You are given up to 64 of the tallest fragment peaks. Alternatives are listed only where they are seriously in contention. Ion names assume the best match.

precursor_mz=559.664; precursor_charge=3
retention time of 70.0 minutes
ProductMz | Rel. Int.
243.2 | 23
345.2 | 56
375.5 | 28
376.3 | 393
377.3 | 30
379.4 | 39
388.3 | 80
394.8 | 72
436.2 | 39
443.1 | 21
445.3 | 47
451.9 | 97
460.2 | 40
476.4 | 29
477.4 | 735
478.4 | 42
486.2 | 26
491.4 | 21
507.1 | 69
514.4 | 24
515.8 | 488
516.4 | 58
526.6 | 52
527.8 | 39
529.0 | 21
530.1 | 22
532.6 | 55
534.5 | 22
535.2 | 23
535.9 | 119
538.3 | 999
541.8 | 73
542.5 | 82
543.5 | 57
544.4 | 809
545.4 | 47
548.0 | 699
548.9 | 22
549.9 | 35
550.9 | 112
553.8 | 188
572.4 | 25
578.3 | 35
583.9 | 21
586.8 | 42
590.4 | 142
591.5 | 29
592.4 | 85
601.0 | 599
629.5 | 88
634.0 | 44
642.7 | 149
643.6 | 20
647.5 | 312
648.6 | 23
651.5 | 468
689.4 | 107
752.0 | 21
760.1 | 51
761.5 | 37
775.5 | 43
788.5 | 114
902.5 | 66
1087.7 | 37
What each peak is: y1 376.3, y1 isotope 377.3, y5^2+ 388.3, b5^2+ 394.8, y6^2+ 445.3, b6^2+ 451.9, y2 477.4, y2 isotope 478.4, a3 514.4, b7^2+ 515.8, b3 542.5, b8^2+ 544.4, parent-H2O^3+ 553.8, y3 590.4, y3 isotope 591.5, b9^2+ 601.0, y4-H2O 629.5, b10-H2O^2+ 642.7, y4 647.5, y4 isotope 648.6, b10^2+ 651.5, b4 689.4, y5 775.5, b5 788.5, b6 902.5, b8 1087.7
Call: (+229.16)-NVVM(+15.99)VNQGLTK(+229.16), probability 99%
PTMs: a TMT 6/10/11-plex tag on the N-terminus, oxidation on M4 and a TMT 6/10/11-plex tag on K11 | Molecular formula: C67[13C]8H131N17[15N]2O21S | Calculated monoisotopic mass: 1675.9697 Da | Bond coverage: 8 of 10 | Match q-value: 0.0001 | Protein match: G2/mitotic-specific cyclin-B1 (CCNB1, P14635) | Residues: 386-396 | Taxon: Homo sapiens | Measured neutral mass: 1675.970 Da | Stretches of unproven order: N1-V3

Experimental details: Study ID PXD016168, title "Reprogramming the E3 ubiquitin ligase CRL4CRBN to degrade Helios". The sample derives from Homo sapiens. Sample details: run type: fraction series; strain: Jurkat; material: cells; health: T-cell acute lymphoblastic leukemia cell line; time: 4 hours; tmt channels: vehicle (DMSO) x3, ALV1 1 µM, ALV2 1 µM; fraction: 12. enzyme=trypsin. Tandem mass spectra were obtained on Orbitrap Fusion Lumos by means of CID fragmentation. Expect fragment mass errors of up to 0.5 m/z.